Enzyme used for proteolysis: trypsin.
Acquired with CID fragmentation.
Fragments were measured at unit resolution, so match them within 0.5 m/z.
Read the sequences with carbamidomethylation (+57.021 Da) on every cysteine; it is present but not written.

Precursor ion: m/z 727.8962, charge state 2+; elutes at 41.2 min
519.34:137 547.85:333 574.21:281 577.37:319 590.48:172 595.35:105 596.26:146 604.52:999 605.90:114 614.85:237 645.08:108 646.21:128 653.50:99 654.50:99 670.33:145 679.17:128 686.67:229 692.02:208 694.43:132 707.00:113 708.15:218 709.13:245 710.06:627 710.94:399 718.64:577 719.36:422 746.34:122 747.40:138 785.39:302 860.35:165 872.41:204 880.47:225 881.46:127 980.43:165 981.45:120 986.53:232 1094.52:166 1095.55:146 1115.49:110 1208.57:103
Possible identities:
1. LLLENSPNEVQAK [very high, 99%]
Theoretical neutral mass: 1453.7777 Da
Explained intensity: 23%
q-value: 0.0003
Precursor neutral mass: 1453.778 Da
Marked peaks: [(574.21, "y5"), (614.85, "y11^2"), (670.33, "b6"), (718.64, "precursor-H2O^2"), (785.39, "y7"), (872.41, "y8"), (986.53, "y9"), (1115.49, "y10")]